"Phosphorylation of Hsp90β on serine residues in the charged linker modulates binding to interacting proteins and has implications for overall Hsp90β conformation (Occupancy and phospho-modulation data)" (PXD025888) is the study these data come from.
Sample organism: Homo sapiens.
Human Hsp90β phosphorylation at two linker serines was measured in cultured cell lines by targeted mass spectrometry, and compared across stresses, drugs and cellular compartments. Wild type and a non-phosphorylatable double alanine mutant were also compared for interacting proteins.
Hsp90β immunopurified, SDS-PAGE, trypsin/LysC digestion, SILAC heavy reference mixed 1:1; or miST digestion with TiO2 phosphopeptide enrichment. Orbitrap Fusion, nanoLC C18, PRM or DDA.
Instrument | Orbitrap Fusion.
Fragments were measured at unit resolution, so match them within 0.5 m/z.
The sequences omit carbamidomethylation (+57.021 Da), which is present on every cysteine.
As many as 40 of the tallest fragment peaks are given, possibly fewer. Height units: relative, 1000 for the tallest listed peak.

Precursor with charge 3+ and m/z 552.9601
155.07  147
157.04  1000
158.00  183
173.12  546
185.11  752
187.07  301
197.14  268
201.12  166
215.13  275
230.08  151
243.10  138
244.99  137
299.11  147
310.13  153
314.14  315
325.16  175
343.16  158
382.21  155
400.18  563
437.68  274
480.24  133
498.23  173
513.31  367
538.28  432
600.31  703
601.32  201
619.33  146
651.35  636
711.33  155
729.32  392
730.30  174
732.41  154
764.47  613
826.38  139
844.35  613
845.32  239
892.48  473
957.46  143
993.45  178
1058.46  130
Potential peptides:
1. AIELATTLDESLTNR[Label:13C(6)15N(4)] (99%)
Mods: a heavy SILAC label on R15 | Precursor error: -1.3 ppm | Intensity explained: 53% | Bond coverage: 10 of 14 | Protein's organism: Homo sapiens | Precursor neutral mass: 1655.858 Da
Fragment assignments: {"a2": 157.04, "y1 or b2": 185.11, "y5": 600.31, "y7": 844.35, "y3": 400.18, "y6": 729.32, "y4": 513.31, "b3": 314.14, "y7 iso1": 845.32, "y5 iso1": 601.32, "y6 iso1": 730.30, "b5": 498.23, "y6-H2O": 711.33, "y3-H2O": 382.21, "y2": 299.11, "y8": 957.46, "y7-H2O": 826.38, "b5-H2O": 480.24, "y9": 1058.46}